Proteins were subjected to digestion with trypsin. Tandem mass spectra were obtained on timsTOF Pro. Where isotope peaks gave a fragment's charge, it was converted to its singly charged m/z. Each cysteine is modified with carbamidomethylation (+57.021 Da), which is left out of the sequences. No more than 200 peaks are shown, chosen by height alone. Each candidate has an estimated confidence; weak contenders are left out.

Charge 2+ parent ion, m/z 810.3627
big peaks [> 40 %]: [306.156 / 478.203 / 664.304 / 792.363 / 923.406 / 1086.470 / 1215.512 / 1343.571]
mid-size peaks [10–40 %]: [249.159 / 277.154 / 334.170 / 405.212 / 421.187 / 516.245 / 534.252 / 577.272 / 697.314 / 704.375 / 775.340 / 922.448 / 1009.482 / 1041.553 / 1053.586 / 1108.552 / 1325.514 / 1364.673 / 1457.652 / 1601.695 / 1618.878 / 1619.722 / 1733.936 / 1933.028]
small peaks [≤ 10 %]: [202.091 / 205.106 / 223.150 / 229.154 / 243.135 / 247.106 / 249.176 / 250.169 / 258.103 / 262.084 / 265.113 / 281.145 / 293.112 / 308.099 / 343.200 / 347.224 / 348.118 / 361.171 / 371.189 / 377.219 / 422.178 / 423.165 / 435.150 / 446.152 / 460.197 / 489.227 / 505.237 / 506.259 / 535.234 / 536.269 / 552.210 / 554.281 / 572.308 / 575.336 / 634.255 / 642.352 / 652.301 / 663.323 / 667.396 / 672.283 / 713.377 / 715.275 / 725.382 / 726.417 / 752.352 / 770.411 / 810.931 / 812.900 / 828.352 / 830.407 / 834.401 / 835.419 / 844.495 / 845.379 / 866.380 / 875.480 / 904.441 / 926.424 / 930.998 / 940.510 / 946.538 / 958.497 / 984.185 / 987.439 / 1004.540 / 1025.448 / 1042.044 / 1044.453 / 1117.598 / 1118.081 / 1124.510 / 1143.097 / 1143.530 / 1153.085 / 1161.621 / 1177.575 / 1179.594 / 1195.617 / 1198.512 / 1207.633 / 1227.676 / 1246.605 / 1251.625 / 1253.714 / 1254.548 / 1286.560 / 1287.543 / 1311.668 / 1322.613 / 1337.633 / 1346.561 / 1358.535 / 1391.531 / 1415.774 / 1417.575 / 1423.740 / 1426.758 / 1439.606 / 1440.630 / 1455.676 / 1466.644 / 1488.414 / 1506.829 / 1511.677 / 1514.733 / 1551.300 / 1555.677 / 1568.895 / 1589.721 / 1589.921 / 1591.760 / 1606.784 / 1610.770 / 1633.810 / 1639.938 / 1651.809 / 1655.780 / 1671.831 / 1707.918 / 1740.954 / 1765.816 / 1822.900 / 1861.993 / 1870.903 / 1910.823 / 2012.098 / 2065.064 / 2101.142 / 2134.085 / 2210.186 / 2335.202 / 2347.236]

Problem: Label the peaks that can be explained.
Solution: 306.156 is y2+; 421.187 is y3+; 478.203 is y4+; 577.272 is y5+; 664.304 is y6+; 792.363 is y7+; 923.406 is y8+; 1086.470 is y9+; 1215.512 is y10+; 1286.560 is y11+; 1343.571 is y12+; 672.283 is y12++; 277.154 is b2+; 334.170 is b3+; 405.212 is b4+; 534.252 is b5+; 697.314 is b6+; 828.352 is b7+; 460.197 is y4-H2O+; 775.340 is y7-NH3+; 535.234 is y9-NH3++; 1439.606 is y13-NH3+; 516.245 is b5-H2O+; 1025.448 is b9-H2O+; 1124.510 is b10-H2O+; 249.159 is a2+; 377.219 is a4+; 506.259 is a5+; 293.112 is int EY; 371.189 is int LGAE; 423.165 is int YMQ; 552.210 is int EYMQ

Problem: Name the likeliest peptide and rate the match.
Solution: YLGAEYMQSVGN[Deamidated]MR (prob. 99%)

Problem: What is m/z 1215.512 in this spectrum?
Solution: The peak at m/z 1215.512 is assigned to y10+, which represents the last 10 residues (EYMQSVGNMR), charge 1+.

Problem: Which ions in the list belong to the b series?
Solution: b2, b3, b4, b5, b6 and b7.

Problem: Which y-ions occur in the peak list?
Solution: y2, y3, y4, y5, y6, y7, y8, y9, y10, y11 and y12.

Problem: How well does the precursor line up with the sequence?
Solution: That is an error of -0.7 ppm, since the calculated m/z is 810.3633.